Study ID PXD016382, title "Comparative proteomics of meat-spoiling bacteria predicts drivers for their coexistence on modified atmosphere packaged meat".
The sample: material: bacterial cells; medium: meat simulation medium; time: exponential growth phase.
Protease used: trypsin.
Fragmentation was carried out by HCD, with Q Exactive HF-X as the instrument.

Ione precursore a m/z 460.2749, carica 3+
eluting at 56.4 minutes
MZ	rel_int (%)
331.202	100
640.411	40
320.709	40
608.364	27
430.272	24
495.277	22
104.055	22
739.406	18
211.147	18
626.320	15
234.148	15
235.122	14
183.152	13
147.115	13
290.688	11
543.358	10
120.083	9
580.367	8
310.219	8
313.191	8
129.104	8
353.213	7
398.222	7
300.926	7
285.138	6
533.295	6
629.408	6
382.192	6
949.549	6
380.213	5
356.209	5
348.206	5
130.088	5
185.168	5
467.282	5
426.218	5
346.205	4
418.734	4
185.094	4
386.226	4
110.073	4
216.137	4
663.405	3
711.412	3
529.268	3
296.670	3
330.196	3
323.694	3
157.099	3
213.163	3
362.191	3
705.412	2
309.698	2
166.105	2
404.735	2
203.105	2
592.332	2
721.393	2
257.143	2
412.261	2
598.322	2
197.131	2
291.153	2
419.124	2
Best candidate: LPHFLMPLVPSK, 0.50 / LPHFIMPLVPSK, 0.50
These differ only by I and L, which have the same mass.
Marked peaks under the best match:
y1	147.115
y2	234.148
y3	331.202
y3^2	166.105
y4	430.272
y5	543.358
y6	640.411
y6^2	320.709
y7^2	386.226
b2	211.147
b3	348.206
b4	495.277
b5	608.364
b6	739.406
b7^2	418.734
b8	949.549
y1-18	129.104
y1-17	130.088
y2-18	216.137
y3-18	313.191
y3-18^2	157.099
y4-18	412.261
b3-18	330.196
b6-18	721.393
a2	183.152
a4	467.282
a5	580.367
a6	711.412
int PS	185.094
int LV-28	185.168
int VP	197.131
int LV	213.163
int PH	235.122
int HF-28	257.143
int HF	285.138
int PLV	310.219
int PHF	382.192
int HFL	398.222
int HFLM	529.268
int PHFLM	626.320
immonium M	104.055
immonium H	110.073
immonium F	120.083